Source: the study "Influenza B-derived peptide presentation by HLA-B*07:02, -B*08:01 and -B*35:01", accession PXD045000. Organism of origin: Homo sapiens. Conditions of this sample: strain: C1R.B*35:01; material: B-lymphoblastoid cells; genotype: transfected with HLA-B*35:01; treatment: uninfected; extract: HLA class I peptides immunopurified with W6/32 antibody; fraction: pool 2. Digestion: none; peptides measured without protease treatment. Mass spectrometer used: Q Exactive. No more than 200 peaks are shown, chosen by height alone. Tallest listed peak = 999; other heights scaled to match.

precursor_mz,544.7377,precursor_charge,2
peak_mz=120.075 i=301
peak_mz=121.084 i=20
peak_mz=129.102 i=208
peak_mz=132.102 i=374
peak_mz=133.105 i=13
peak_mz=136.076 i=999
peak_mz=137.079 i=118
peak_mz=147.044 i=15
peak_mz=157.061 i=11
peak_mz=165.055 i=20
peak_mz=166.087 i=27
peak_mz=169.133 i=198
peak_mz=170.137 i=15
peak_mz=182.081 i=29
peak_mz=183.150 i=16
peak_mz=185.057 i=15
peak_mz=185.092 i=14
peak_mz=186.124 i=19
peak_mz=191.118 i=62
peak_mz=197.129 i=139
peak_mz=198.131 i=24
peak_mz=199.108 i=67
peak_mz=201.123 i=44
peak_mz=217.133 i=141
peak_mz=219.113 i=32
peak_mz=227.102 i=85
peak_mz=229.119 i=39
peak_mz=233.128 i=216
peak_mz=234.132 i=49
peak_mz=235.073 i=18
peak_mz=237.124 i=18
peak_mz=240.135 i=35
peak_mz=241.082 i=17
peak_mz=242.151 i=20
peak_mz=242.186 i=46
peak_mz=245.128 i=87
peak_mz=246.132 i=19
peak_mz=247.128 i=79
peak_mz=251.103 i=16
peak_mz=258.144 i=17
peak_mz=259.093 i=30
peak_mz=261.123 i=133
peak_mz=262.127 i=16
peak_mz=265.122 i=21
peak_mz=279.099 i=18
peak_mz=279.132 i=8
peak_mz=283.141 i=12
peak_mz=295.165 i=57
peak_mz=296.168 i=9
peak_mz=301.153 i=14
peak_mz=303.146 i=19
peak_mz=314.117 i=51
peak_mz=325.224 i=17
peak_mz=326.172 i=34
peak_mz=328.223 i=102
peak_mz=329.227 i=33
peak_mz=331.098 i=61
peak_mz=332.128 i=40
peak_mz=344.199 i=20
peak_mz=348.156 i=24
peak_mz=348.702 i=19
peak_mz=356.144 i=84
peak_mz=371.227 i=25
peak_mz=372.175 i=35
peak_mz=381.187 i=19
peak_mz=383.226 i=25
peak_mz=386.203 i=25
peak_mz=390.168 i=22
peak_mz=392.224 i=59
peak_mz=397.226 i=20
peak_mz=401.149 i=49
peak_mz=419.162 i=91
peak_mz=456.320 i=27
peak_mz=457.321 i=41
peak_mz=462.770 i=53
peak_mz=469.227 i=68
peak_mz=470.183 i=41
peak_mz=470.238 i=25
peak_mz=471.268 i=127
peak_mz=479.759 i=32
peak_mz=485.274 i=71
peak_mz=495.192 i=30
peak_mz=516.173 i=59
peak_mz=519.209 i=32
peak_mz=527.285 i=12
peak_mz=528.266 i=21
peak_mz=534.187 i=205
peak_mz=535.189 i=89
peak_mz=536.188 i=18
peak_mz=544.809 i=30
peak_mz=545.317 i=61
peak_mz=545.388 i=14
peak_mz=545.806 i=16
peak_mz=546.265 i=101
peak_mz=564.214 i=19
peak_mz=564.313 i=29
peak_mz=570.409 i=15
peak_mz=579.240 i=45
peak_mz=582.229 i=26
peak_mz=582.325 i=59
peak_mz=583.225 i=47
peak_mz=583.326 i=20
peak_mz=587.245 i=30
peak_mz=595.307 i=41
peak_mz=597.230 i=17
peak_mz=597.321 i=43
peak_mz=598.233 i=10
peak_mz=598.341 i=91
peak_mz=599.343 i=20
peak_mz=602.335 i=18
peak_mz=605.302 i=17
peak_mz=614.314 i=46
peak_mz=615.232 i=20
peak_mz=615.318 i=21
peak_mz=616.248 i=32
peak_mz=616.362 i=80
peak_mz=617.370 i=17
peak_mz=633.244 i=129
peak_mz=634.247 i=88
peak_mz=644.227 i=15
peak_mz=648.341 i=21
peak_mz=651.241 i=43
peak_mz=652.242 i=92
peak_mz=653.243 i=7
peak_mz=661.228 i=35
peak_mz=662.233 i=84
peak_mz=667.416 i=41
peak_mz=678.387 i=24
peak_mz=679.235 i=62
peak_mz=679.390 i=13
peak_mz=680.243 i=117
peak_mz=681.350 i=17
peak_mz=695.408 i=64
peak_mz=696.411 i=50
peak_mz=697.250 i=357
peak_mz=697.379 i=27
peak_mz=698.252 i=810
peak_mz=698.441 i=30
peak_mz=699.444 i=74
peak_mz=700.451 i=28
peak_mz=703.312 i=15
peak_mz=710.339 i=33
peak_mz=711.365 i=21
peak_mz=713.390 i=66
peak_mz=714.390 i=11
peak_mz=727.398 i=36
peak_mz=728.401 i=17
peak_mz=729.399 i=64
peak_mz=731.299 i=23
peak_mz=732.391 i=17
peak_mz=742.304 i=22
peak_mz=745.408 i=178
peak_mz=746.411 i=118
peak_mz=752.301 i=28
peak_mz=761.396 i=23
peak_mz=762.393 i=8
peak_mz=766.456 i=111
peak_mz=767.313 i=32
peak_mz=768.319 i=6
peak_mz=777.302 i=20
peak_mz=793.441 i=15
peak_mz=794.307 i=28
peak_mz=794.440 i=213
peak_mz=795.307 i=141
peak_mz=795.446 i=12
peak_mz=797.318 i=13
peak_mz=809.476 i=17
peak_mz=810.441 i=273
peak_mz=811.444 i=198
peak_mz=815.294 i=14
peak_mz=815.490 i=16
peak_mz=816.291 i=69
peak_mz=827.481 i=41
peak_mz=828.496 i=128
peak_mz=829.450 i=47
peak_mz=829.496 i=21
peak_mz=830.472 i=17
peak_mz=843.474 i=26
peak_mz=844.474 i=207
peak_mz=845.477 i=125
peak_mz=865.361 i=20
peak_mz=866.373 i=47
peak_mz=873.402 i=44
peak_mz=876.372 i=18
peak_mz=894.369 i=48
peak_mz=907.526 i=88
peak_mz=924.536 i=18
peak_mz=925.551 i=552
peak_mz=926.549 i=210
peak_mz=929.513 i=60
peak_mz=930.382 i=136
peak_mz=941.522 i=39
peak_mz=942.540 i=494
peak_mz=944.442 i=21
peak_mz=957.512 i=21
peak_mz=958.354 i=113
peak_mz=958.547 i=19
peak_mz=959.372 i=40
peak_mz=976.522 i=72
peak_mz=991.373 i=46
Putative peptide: YPSM(+15.99)SDPYL
Est. probability: 99%
Elemental formula: C49H69N9O17S | Monoisotopic mass: 1087.4532 Da | Explained intensity: 23% | Backbone bonds with an ion: 7 of 8 | Source protein: YTH domain-containing family protein 1 (YTHDF1, Q9BYJ9) | Protein positions: 48-56 | Precursor neutral mass: 1087.461 Da | Residues the ladder does not order: Y1-P2
Ions assigned: 132.10 (y1 +L) | 295.17 (y2 +Y) | 392.22 (y3 +P) | 261.12 (b2 +YP) | 348.16 (b3 +S) | 495.19 (b4 +M(+15.99)) | 582.23 (b5 +S) | 697.25 (b6 +D) | 794.31 (b7 +P) | 564.21 (b5-H2O) | 679.24 (b6-H2O) | 233.13 (a2) | 314.12 (int. PSM(+15.99)-H2O) | 332.13 (int. PSM(+15.99)) | 419.16 (int. PSM(+15.99)S) | 534.19 (int. PSM(+15.99)SD) | 136.08 (imm. Y) | 133.11 (y1 13C) | 137.08 (imm. Y 13C) | 234.13 (a2 13C) | 262.13 (b2 13C) | 296.17 (y2 13C) | 535.19 (int. PSM(+15.99)SD 13C) | 536.19 (int. PSM(+15.99)SD 13C2)
Probably mixed in: YPEELKPVL [z=2] - 328.22 (y3) | 390.17 (b3) | 456.32 (y4) | 519.21 (b4) | 698.44 (y6) | 924.54 (y8)